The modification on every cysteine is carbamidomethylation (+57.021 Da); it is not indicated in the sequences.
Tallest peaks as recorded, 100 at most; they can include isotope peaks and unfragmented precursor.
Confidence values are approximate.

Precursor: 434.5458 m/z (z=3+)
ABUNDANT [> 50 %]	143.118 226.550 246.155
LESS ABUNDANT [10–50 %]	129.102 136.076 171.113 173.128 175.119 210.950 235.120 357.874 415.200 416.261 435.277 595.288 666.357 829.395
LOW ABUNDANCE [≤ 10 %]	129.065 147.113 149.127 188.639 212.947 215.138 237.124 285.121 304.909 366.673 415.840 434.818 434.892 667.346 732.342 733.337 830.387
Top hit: GLGASSPHSFDAR
Estimated probability: 0.99
Other possibilities: -
Chemical formula: C55H84N18O19
Calculated monoisotopic mass: 1300.6160 Da
Intensity explained: 41%
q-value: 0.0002
Source protein: Cytosolic endo-beta-N-acetylglucosaminidase TIM barrel domain-containing protein (FOMPIDRAFT_150128, S8E8Y5)
Neutral mass: 1300.616 Da
Fragment ions: a2 at 143.118; y2 at 246.155; y1 at 175.119; y7 at 829.395; y5 at 595.288; b2 at 171.113; int PH at 235.120; y7++ at 415.200; y6 at 732.342; y6++ at 366.673; int GA at 129.065

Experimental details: Material from Fomitopsis pinicola was analysed. Digestion was done with trypsin. The peptides were measured on Orbitrap Exploris 480.